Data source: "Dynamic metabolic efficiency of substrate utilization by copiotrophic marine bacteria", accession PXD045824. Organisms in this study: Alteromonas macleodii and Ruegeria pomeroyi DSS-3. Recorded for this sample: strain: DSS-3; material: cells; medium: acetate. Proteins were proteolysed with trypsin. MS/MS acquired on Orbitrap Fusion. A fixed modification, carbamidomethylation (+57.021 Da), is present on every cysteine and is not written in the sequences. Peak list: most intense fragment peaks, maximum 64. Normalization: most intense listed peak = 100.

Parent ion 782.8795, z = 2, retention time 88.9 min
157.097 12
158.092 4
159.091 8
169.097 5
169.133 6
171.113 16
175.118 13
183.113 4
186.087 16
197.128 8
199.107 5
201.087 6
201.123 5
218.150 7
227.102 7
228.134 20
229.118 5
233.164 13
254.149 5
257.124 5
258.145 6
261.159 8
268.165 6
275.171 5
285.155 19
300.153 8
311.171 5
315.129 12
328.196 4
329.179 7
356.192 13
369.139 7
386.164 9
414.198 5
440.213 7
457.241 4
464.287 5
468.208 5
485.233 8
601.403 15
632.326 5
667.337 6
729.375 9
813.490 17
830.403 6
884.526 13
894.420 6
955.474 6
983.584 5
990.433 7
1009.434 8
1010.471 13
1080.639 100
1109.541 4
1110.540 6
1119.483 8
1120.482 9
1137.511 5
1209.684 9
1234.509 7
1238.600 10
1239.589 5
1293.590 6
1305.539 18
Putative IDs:
- ASIGVQDFDDEIQK, 0.90
Calculated mass: 1563.7417 Da | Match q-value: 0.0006 | From protein: Coproporphyrinogen-III oxidase (hemN, Q5LMN1) | Residues: 166-179 | Residues the ladder does not order: A1-I3, F8-D9, D10-I12, Q13-K14
Assigned peaks: b3-H2O 254.15, y2-NH3 258.15, y2 275.17, b4-H2O 311.17, b4 329.18, y5 632.33, y7 894.42, y8 1009.43, y9-H2O 1119.48, y9-NH3 1120.48, y9 1137.51, y11 1293.59
Another precursor seems to contribute: VANAEPVAPDLVLTR [z=2] - b2 171.11, y1 175.12, b3 285.16, b4 356.19, b5 485.23, y5 601.40, y9 983.58, y10 1080.64, y11 1209.68